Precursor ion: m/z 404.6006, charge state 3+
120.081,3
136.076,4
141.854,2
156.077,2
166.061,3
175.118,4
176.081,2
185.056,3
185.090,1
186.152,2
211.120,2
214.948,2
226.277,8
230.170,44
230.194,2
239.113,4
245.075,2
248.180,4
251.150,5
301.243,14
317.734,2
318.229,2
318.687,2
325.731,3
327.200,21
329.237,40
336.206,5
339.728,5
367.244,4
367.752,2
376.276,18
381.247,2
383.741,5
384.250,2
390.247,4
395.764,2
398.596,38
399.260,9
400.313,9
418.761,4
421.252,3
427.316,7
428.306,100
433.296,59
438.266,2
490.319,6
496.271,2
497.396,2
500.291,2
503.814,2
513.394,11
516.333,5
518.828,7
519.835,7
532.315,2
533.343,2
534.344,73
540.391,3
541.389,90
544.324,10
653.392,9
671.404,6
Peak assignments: 428.306 b2; 541.389 b3; 534.344 y3; 433.296 y2; 230.170 tag ion; 329.237 b1; 398.596 parent-H2O³⁺; 327.200 y4-H2O²⁺; 376.276 y1; 301.243 a1; 513.394 a3; 400.313 a2; 653.392 y4-H2O; 671.404 y4; 336.206 y4²⁺; 383.741 y5-H2O²⁺; 339.728 b4²⁺; 516.333 y3-H2O; 251.150 internal-LH; 418.761 b6²⁺; 390.247 b5²⁺; 239.113 internal-HT; 381.247 b5-H2O²⁺; 211.120 internal-HT-CO
Putative IDs:
1) [TMT6plex]-VVLHTGK[TMT6plex], 99%
Monoisotopic mass: 1210.7803 Da | Error: -0.3 ppm | Explained intensity: 82% | Bonds covered: 6 of 6 | Protein: Huntingtin-interacting protein 1-related protein (HIP1R, O75146) | Residues: 893-899 | Taxon: Homo sapiens | Observed mass: 1210.780 Da

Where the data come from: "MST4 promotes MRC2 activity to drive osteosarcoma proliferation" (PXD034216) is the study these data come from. Origin (species): Homo sapiens. The sample: strain: SaOS-2; material: osteosarcoma cells; tmt mix: MST4 overexpression and empty vector control, three replicates each. The peptides result from digestion with trypsin. The fragmentation method was HCD, and the measurements were made on Orbitrap Fusion.